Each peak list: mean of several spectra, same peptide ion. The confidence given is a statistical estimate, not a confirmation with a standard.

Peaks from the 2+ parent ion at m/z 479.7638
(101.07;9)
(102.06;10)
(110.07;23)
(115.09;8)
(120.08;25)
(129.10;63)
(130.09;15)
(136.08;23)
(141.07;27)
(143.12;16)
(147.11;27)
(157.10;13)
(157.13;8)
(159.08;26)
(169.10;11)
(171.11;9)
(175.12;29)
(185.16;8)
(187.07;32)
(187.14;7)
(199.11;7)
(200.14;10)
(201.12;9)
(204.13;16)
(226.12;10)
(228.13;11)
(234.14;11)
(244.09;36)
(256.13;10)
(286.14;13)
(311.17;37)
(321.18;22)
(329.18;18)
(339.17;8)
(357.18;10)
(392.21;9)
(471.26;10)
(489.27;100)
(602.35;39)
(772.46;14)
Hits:
1. ADGLLPASSK, probability 99%
Mods: none; Molecular formula: C41H71N11O15; Calculated mass: 957.5131 Da; Explained intensity: 62%; From protein: Glutamate-pyruvate aminotransferase AlaC (alaC, P77434); Residues: 396-405; Species: Escherichia coli; Order taken from the database: A1-D2
Labelled peaks: 147.11 y1 | 234.14 y2 | 321.18 y3 | 392.21 y4 | 489.27 y5 | 602.35 y6 | 772.46 y8 | 187.07 b2 | 244.09 b3 | 357.18 b4 | 129.10 y1-18 | 130.09 y1-17 | 339.17 b4-18 | 159.08 a2 | 329.18 a4 | 143.12 internal GL-28 | 169.10 internal PA | 171.11 internal GL | 256.13 internal PAS | 286.14 internal DGL

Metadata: Sample species: Escherichia coli. The data were collected using HCD fragmentation.